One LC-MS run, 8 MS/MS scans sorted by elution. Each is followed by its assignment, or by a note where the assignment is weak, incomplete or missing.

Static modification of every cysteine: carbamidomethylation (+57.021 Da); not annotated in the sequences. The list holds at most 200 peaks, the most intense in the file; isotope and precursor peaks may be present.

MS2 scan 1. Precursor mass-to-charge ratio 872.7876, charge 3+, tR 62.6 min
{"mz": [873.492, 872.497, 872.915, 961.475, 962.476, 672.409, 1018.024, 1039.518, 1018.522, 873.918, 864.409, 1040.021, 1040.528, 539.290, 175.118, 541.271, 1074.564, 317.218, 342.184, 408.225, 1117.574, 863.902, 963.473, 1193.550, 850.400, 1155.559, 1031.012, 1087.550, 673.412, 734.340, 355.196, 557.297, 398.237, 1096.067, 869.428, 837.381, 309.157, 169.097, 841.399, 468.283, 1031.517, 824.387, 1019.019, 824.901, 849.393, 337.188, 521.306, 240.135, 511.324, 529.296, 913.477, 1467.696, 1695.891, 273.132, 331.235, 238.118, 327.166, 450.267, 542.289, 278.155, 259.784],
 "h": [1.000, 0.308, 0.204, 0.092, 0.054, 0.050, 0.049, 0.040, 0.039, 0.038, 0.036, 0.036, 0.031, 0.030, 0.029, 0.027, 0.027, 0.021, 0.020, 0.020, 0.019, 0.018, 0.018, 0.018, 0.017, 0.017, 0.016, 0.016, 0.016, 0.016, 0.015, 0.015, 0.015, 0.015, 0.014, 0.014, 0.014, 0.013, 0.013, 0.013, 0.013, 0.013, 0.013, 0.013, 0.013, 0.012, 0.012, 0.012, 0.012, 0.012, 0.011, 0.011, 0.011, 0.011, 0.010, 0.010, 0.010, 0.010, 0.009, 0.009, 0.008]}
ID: APASVLPAATPR(+0.98)QSLGHPPPEPGPDR (0.75); APASVLPAATPRQ(+0.98)SLGHPPPEPGPDR (0.15)
Assignments, taking the likeliest candidate: [(175.118, "y1+"), (541.271, "y5+"), (864.409, "y8+"), (961.475, "y9+"), (1155.559, "y11+"), (869.428, "y16++"), (1039.518, "y20++"), (1096.067, "y21++"), (169.097, "b2+"), (240.135, "b3+"), (327.166, "b4+"), (1031.012, "y20-NH3++"), (1087.550, "y21-NH3++"), (309.157, "b4-H2O+"), (408.225, "b5-H2O+"), (521.306, "b6-H2O+"), (355.196, "PASV internal"), (468.283, "PASVL internal"), (962.476, "y9+ M+1"), (963.473, "y9+ M+2"), (1031.517, "y20-NH3++ M+1"), (1040.021, "y20++ M+1"), (1040.528, "y20++ M+2")]

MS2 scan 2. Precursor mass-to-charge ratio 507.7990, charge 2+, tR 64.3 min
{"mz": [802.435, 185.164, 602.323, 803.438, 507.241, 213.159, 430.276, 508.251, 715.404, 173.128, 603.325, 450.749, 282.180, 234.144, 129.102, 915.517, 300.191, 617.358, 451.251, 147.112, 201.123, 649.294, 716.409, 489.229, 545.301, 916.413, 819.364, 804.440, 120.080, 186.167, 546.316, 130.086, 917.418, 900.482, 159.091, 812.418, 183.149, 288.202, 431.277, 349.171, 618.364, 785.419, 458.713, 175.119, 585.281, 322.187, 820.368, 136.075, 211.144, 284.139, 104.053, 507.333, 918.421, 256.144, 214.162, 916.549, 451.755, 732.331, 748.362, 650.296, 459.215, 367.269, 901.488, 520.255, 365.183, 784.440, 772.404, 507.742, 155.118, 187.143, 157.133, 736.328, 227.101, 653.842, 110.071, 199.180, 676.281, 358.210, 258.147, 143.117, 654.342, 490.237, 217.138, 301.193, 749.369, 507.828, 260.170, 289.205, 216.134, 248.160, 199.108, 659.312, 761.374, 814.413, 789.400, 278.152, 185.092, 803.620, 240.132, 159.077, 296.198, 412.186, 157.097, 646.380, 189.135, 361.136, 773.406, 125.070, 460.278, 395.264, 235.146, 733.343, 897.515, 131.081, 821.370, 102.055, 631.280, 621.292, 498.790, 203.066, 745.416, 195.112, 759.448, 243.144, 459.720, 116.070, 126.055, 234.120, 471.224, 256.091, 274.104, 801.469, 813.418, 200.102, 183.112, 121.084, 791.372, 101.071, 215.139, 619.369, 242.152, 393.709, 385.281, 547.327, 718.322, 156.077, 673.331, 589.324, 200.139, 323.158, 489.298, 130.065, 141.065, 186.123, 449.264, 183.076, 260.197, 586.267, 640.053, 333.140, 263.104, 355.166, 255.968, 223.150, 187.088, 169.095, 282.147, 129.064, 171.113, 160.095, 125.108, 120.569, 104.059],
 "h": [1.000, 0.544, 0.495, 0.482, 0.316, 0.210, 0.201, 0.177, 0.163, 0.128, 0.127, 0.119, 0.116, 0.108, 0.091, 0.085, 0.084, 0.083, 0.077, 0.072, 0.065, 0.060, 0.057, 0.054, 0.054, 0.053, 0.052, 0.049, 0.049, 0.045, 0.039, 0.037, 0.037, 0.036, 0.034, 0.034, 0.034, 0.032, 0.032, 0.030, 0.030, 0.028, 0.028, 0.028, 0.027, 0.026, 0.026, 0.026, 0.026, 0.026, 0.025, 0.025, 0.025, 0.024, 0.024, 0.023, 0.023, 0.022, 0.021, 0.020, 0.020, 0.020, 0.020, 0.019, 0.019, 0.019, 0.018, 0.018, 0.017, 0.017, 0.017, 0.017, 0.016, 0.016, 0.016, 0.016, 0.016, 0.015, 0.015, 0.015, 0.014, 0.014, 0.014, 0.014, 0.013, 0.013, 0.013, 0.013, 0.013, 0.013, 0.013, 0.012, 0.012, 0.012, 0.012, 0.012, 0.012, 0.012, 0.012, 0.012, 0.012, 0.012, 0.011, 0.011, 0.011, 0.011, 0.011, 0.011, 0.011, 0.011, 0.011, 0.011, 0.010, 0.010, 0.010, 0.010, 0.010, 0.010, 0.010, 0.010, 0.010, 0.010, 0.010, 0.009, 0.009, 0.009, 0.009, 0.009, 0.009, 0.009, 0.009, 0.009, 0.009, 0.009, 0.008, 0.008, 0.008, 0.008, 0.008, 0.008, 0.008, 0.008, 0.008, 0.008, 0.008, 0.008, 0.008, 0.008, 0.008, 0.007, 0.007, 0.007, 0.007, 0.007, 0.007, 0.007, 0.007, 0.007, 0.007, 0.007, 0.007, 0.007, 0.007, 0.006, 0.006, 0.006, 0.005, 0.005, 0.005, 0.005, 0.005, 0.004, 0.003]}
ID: VLSIGDGIAR(+14.02) (0.85); something else (0.15)
Explained intensity: 57%
Backbone bonds with an ion: 8 of 9
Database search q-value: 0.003
Assignments: [(189.135, "y1+"), (260.170, "y2+"), (430.276, "y4+"), (545.301, "y5+"), (602.323, "y6+"), (715.404, "y7+"), (358.210, "y7++"), (802.435, "y8+"), (915.517, "y9+"), (213.159, "b2+"), (300.191, "b3+"), (243.144, "y2-NH3+"), (784.440, "y8-H2O+"), (785.419, "y8-NH3+"), (897.515, "y9-H2O+"), (449.264, "y9-H2O++"), (282.180, "b3-H2O+"), (395.264, "b4-H2O+"), (185.164, "a2+"), (498.790, "parent-H2O++"), (143.117, "IG-CO internal"), (171.113, "IG internal"), (173.128, "LS-CO internal"), (183.112, "LS-H2O internal"), (201.123, "LS internal"), (186.167, "a2+ M+1"), (214.162, "b2+ M+1"), (301.193, "b3+ M+1"), (431.277, "y4+ M+1"), (603.325, "y6+ M+1"), (716.409, "y7+ M+1"), (803.438, "y8+ M+1"), (804.440, "y8+ M+2")]

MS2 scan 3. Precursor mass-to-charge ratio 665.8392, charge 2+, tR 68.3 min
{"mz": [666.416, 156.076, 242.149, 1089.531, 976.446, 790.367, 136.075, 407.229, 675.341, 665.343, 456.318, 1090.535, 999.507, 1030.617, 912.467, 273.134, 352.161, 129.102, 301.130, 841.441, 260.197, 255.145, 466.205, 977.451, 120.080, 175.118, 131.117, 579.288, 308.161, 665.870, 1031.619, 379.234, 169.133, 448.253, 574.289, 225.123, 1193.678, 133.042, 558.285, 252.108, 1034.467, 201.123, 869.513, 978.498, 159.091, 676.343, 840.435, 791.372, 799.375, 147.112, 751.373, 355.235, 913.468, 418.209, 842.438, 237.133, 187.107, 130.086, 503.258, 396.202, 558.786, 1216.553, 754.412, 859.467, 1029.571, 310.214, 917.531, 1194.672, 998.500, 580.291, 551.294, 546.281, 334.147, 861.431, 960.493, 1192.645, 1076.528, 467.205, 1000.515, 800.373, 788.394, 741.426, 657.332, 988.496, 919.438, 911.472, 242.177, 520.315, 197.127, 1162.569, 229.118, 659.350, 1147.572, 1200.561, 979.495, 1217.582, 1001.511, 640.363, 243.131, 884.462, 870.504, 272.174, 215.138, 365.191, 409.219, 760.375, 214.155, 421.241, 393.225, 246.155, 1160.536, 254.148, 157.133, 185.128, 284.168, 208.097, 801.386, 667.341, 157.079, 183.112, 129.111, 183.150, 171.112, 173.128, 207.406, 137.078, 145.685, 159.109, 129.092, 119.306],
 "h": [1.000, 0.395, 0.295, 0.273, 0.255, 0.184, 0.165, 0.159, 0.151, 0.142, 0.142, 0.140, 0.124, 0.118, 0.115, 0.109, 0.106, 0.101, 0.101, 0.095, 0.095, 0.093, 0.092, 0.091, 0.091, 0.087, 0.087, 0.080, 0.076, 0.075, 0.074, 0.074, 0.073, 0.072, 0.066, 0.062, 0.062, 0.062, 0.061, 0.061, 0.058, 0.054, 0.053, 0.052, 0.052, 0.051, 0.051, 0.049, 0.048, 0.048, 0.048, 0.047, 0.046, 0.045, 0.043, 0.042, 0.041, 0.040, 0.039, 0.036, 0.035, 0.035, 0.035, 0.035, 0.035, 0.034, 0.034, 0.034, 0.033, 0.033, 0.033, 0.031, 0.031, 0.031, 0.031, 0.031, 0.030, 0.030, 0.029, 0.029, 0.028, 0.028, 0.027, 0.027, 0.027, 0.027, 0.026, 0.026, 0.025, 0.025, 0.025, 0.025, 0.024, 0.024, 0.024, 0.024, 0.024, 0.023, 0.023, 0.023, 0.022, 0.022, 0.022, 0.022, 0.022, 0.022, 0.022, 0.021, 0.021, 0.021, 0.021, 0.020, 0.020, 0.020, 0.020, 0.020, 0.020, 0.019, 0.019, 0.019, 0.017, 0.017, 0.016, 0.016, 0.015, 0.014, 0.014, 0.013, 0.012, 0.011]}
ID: LQIWDTAGQE(+14.02)R (0.60); LQLWDTAGQE(+14.02)R (0.15); something else (0.25)
Assignments, taking the likeliest candidate: [(175.118, "y1+"), (503.258, "y4+"), (574.289, "y5+"), (675.341, "y6+"), (790.367, "y7+"), (976.446, "y8+"), (1089.531, "y9+"), (1217.582, "y10+"), (242.149, "b2+"), (355.235, "b3+"), (1200.561, "y10-NH3+"), (225.123, "b2-NH3+"), (214.155, "a2+"), (657.332, "parent-NH3++"), (159.091, "W immonium"), (676.343, "y6+ M+1"), (791.372, "y7+ M+1"), (977.451, "y8+ M+1"), (1090.535, "y9+ M+1")]

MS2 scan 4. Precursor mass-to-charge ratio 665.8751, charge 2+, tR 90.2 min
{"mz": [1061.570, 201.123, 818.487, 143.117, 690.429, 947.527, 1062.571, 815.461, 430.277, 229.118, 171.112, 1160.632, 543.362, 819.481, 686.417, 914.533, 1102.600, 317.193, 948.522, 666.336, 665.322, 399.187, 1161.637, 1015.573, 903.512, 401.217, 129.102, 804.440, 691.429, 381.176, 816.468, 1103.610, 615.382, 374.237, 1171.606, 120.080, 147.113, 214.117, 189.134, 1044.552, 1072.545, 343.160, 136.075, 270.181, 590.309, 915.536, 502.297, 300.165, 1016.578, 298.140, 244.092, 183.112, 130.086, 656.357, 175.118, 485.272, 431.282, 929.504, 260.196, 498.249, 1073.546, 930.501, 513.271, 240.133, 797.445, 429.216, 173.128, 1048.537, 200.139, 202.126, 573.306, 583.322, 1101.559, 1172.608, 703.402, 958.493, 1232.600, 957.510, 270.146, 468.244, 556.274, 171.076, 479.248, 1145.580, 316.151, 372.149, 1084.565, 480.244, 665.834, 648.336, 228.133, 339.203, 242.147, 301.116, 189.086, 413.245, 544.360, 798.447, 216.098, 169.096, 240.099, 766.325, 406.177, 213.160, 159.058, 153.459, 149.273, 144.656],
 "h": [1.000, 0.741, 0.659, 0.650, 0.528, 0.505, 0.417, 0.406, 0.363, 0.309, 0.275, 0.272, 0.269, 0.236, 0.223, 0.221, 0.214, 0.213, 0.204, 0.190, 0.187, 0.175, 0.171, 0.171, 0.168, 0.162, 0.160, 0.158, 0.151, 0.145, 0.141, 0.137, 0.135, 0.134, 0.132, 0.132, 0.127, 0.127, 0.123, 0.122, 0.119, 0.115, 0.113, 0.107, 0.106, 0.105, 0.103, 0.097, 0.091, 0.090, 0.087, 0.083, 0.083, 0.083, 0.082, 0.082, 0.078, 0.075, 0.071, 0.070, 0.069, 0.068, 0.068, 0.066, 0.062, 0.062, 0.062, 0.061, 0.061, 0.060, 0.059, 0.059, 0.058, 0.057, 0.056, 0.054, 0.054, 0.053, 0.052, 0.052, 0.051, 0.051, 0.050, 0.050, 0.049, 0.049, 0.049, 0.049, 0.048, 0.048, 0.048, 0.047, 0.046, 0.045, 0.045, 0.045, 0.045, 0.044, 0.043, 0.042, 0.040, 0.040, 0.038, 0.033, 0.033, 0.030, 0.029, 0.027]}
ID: GIVNEQFLLQR(+14.02) (0.90)
Explained intensity: 46%
Backbone bonds with an ion: 9 of 10
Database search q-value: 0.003
Assignments: [(189.134, "y1+"), (317.193, "y2+"), (430.277, "y3+"), (543.362, "y4+"), (690.429, "y5+"), (818.487, "y6+"), (947.527, "y7+"), (1061.570, "y8+"), (1160.632, "y9+"), (171.112, "b2+"), (270.181, "b3+"), (513.271, "b5+"), (300.165, "y2-NH3+"), (413.245, "y3-NH3+"), (1044.552, "y8-NH3+"), (143.117, "a2+"), (485.272, "a5+"), (213.160, "IV internal"), (214.117, "VN internal"), (216.098, "NE-CO internal"), (244.092, "NE internal"), (343.160, "VNE internal"), (372.149, "NEQ internal"), (120.080, "F immonium"), (431.282, "y3+ M+1"), (691.429, "y5+ M+1"), (948.522, "y7+ M+1"), (1062.571, "y8+ M+1"), (1161.637, "y9+ M+1")]

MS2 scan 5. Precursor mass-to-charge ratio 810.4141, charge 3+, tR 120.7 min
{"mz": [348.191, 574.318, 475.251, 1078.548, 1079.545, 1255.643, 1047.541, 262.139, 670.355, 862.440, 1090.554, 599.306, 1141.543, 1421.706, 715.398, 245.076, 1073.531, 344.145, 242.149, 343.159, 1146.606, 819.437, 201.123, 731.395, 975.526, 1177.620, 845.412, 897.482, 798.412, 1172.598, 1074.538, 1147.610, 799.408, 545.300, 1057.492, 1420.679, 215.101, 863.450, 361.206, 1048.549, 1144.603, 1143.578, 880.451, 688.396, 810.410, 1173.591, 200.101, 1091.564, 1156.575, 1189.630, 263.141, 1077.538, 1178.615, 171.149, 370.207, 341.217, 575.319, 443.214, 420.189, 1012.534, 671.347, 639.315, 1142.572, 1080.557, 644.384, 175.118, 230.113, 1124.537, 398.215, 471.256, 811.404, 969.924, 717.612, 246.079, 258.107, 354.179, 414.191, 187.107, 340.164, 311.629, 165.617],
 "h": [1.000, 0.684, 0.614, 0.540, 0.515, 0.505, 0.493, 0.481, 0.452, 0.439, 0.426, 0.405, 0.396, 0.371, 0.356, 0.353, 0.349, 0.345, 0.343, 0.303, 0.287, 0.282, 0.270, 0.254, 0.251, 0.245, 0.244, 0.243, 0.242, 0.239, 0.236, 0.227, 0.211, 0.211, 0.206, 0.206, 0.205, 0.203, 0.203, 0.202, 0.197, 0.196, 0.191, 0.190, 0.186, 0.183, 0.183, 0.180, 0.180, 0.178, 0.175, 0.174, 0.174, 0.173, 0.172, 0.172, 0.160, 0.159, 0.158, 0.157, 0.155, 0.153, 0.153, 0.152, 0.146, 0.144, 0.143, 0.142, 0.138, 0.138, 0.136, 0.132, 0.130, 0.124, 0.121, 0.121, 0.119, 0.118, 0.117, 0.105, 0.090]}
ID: LQQTQAQVDEVVDIMR(+0.98)VNVDK (0.90)
Explained intensity: 51%
Backbone bonds with an ion: 17 of 20
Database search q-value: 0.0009
Assignments: [(262.139, "y2+"), (361.206, "y3+"), (475.251, "y4+"), (574.318, "y5+"), (731.395, "y6+"), (862.440, "y7+"), (975.526, "y8+"), (1090.554, "y9+"), (1189.630, "y10+"), (880.451, "y15++"), (242.149, "b2+"), (370.207, "b3+"), (471.256, "b4+"), (599.306, "b5+"), (670.355, "b6+"), (798.412, "b7+"), (897.482, "b8+"), (1141.543, "b10+"), (845.412, "y7-NH3+"), (1073.531, "y9-NH3+"), (1172.598, "y10-NH3+"), (1124.537, "b10-NH3+"), (810.410, "parent+++"), (187.107, "VD-CO internal"), (200.101, "QA internal"), (215.101, "VD internal"), (230.113, "QT internal"), (245.076, "DE internal"), (343.159, "QVD internal"), (344.145, "VDE internal"), (443.214, "VDEV internal"), (246.079, "DE internal M+1"), (263.141, "y2+ M+1"), (575.319, "y5+ M+1"), (799.408, "b7+ M+1"), (863.450, "y7+ M+1"), (1074.538, "y9-NH3+ M+1"), (1091.564, "y9+ M+1")]

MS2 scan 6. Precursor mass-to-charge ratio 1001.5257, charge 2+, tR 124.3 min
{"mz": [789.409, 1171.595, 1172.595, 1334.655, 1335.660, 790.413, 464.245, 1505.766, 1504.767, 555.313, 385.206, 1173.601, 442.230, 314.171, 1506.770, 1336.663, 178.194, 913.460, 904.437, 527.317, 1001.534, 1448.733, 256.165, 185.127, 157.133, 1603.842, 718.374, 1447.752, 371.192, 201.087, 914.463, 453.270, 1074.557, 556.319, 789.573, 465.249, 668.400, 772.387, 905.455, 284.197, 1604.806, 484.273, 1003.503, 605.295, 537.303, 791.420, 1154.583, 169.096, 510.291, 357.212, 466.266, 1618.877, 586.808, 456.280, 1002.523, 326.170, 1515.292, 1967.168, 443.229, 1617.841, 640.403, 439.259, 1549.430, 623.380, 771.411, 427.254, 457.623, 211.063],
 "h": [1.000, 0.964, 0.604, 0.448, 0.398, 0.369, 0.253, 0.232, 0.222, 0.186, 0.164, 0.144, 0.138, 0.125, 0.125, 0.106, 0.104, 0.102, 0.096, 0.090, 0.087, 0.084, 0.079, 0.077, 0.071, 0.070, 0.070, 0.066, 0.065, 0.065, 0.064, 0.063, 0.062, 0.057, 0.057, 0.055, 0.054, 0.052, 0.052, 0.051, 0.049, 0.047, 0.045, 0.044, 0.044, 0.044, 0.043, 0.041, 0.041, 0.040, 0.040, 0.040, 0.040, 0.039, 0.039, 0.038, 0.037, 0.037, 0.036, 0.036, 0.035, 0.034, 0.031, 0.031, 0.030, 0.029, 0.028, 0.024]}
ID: AIAELGIYPAVDPLDSTSR(+14.02) (0.85); something else (0.15)
Explained intensity: 80%
Backbone bonds with an ion: 11 of 18
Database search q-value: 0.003
Assignments: [(464.245, "y4+"), (789.409, "y7+"), (904.437, "y8+"), (1003.503, "y9+"), (1171.595, "y11+"), (1334.655, "y12+"), (1447.752, "y13+"), (1504.767, "y14+"), (1617.841, "y15+"), (185.127, "b2+"), (256.165, "b3+"), (385.206, "b4+"), (555.313, "b6+"), (668.400, "b7+"), (772.387, "y7-NH3+"), (1154.583, "y11-NH3+"), (537.303, "b6-H2O+"), (157.133, "a2+"), (357.212, "a4+"), (527.317, "a6+"), (640.403, "a7+"), (169.096, "PA internal"), (201.087, "AE internal"), (284.197, "LGI internal"), (314.171, "IAE internal"), (326.170, "DPL internal"), (371.192, "AELG internal"), (427.254, "IAEL internal"), (465.249, "y4+ M+1"), (556.319, "b6+ M+1"), (790.413, "y7+ M+1"), (791.420, "y7+ M+2"), (1172.595, "y11+ M+1"), (1173.601, "y11+ M+2"), (1335.660, "y12+ M+1"), (1336.663, "y12+ M+2"), (1505.766, "y14+ M+1"), (1506.770, "y14+ M+2")]

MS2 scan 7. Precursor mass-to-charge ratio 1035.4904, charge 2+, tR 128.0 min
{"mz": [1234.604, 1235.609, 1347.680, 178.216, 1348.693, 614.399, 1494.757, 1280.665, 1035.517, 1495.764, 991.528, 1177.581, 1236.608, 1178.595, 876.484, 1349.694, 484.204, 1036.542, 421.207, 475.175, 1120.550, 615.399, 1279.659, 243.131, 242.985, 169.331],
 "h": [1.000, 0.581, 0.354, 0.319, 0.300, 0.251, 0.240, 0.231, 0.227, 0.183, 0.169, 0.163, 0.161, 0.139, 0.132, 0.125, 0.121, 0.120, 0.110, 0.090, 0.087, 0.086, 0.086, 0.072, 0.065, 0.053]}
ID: STNGDTFLGGEDFDQALLR(+14.02) (0.75); STNGDTFLGGEDFD(+14.02)QALLR (0.10); something else (0.15)
Assignments, taking the likeliest candidate: [(614.399, "y5+"), (876.484, "y7+"), (991.528, "y8+"), (1120.550, "y9+"), (1177.581, "y10+"), (1234.604, "y11+"), (1347.680, "y12+"), (1494.757, "y13+"), (475.175, "b5+"), (615.399, "y5+ M+1"), (1235.609, "y11+ M+1"), (1236.608, "y11+ M+2"), (1348.693, "y12+ M+1"), (1349.694, "y12+ M+2"), (1495.764, "y13+ M+1")]

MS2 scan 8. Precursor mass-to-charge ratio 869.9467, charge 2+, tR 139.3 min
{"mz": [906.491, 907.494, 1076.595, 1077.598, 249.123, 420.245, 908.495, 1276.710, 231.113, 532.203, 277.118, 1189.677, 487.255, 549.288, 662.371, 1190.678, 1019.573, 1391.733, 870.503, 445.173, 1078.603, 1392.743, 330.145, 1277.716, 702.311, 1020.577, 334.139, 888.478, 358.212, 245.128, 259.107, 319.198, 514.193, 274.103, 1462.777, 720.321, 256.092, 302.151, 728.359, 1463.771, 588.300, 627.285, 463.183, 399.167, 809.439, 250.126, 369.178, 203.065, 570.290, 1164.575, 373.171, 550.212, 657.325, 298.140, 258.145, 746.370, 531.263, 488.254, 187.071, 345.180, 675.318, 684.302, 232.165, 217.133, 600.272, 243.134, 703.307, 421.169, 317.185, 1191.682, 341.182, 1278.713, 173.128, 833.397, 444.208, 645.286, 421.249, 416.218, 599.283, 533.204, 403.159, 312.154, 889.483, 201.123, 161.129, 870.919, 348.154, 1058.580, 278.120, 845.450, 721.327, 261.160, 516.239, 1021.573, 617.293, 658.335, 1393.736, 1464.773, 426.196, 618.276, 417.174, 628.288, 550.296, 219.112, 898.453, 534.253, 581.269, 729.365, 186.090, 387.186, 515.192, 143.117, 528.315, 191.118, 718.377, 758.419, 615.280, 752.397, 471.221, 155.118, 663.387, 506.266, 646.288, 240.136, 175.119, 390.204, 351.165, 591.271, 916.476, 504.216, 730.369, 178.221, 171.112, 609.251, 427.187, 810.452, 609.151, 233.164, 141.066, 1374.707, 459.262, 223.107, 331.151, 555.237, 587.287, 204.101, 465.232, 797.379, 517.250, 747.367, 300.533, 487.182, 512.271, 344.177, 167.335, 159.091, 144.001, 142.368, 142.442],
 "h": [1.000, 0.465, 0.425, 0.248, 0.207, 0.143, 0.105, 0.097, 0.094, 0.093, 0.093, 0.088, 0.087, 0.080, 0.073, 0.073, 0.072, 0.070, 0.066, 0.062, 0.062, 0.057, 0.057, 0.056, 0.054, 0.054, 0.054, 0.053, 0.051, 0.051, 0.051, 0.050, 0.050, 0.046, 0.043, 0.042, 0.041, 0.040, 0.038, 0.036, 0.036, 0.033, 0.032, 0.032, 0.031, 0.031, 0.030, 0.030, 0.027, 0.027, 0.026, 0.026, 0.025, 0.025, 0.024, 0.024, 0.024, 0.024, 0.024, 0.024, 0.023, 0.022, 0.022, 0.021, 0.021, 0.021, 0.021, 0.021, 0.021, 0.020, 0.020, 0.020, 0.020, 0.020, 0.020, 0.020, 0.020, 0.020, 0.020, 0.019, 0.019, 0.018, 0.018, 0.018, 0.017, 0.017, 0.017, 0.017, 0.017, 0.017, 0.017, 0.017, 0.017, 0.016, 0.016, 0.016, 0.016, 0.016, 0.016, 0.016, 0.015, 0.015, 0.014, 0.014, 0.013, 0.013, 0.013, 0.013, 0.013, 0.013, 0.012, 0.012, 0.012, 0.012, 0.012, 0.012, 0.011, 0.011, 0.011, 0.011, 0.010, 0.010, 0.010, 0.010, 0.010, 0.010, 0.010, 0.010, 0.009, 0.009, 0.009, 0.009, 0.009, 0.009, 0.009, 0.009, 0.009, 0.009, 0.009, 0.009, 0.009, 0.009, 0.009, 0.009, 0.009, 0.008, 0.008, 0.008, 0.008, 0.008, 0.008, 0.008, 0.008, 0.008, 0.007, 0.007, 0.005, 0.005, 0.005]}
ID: unassigned

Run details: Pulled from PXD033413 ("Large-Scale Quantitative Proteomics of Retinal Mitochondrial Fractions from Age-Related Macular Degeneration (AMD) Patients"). The biological material was derived from Homo sapiens. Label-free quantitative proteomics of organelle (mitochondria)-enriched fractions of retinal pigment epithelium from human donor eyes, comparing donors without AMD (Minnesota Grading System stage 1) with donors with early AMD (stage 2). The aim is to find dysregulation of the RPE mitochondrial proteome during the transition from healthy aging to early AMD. RPE pellets freeze/thawed, differential centrifugation to organelle-enriched fraction; surfactant cocktail extraction, precipitation, on-pellet tryptic digestion; nano-LC (65 cm C18, 180 min) Orbitrap Fusion Lumos DDA, HCD, 240k MS1 (IonStar label-free). Sample conditions: material: retinal pigment epithelium, organelle-enriched fraction; clinical group: early AMD (Minnesota Grading System stage 2). Digestion enzyme: trypsin. Spectra from Orbitrap Fusion Lumos.